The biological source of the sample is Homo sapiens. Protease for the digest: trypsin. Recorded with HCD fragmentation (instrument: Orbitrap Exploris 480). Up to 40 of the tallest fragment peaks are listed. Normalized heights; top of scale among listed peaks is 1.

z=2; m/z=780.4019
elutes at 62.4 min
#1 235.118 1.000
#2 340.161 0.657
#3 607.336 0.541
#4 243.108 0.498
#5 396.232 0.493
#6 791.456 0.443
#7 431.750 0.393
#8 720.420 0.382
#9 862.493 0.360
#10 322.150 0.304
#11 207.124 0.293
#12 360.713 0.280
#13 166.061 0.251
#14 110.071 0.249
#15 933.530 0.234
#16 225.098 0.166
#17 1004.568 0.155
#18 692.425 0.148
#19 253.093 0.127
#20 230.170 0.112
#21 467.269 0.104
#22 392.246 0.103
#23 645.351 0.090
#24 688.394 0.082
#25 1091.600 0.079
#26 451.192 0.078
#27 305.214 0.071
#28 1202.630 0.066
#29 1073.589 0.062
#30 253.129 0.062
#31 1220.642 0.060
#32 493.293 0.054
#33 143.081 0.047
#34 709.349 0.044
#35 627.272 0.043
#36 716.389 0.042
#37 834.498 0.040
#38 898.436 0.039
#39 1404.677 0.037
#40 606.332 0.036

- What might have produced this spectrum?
  * [+304.2071]-STNIAAAASEPHS	0.99

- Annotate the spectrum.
  y2 (243.11), y3 (340.16), y6 (627.27), b1 (392.25), b2 (493.29), b3 (607.34), b4 (720.42), b5 (791.46), b6 (862.49), b7 (933.53), b8 (1004.57), b9 (1091.60), b10 (1220.64), y2-H2O (225.10), y3-H2O (322.15), y4-H2O (451.19), b9-H2O (1073.59), b10-H2O (1202.63), a4 (692.43), a6 (834.50), int. AA (143.08), int. PH-CO (207.12), int. PH (235.12), Imm-H (110.07), tag ion (305.21)

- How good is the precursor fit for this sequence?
  The theoretical m/z is 780.4029, which gives an error of -1.2 ppm.